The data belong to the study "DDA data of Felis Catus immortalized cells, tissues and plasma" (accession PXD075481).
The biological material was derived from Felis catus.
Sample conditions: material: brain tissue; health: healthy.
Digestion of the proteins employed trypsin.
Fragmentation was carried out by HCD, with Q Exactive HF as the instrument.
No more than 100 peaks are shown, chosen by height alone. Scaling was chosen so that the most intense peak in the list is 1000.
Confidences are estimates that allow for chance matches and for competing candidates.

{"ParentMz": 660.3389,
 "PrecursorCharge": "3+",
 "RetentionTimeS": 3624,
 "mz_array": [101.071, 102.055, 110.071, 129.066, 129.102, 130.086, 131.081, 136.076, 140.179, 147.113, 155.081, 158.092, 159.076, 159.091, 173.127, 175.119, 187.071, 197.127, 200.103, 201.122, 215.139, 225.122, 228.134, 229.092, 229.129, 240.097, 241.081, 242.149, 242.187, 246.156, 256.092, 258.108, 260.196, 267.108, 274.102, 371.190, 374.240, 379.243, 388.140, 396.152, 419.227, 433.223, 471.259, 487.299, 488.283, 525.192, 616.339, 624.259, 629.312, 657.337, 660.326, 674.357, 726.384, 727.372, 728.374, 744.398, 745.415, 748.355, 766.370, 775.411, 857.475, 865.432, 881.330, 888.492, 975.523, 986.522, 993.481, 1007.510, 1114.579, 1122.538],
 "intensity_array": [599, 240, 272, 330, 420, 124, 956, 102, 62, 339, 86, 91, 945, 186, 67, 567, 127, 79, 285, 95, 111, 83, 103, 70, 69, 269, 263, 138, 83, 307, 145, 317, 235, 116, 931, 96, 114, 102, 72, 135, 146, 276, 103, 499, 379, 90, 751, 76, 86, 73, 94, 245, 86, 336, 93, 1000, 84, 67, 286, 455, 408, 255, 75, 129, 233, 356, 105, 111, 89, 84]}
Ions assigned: 101.071 -> immonium Q, 102.055 -> immonium E, 110.071 -> immonium H, 158.092 -> y1-NH3, 175.119 -> y1, 229.129 -> y2-NH3, 242.187 -> b2, 246.156 -> y2, 371.190 -> QEL internal, 379.243 -> b3, 396.152 -> HEE internal, 433.223 -> b7++, 487.299 -> y4, 525.192 -> HEEE internal, 616.339 -> y5, 726.384 -> y6-H2O, 727.372 -> y6-NH3, 728.374 -> y6-NH3 13C, 744.398 -> y6, 748.355 -> b6-H2O, 766.370 -> b6, 857.475 -> y7, 865.432 -> b7, 986.522 -> y8, 1114.579 -> y9, 1122.538 -> b9
First choice: KIHEEEVQELQEQLAR
Posterior probability: 99%
Modifications: none
Monoisotopic mass: 1978.0120 Da
Mass error: -8.6 ppm
Intensity explained: 43%
Bonds covered: 11 of 15
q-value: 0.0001
Order not fixed by the main ion series: K1-I2, Q13-L14